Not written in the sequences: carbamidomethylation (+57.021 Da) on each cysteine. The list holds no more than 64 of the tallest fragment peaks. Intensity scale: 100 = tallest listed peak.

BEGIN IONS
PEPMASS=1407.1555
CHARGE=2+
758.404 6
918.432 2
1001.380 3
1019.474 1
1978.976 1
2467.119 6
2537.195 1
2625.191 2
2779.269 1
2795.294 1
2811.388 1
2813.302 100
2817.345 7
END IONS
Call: NYEFM[Oxidation]WNPHLGYILTCPSNLGTGL (probable)
Modifications: oxidation on M5 | Molecular formula: C128H185N31O37S2 | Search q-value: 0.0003 | Source protein: Creatine kinase B-type (Ckb, Q04447) | Protein's organism: Mus musculus | Precursor neutral mass: 2812.296 Da | Termini: one end was not made by the enzyme
Peak identities:
2813.302: precursor
758.404: y8
2467.119: b20
1001.380: b7
918.432: y9
2625.191: b22
1019.474: y10

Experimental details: The origin of the sample is Mus musculus. Conditions of this sample: treatment: proximity-dependent biotinylation of Lima1 interactors; extract: anti-biotin antibody enrichment of biotinylated peptides. Enzymatic digestion was performed using trypsin. MS/MS acquired on timsTOF Pro. Peaks come from MaxQuant's processed lists, in which most multiply charged fragments are given as 1+.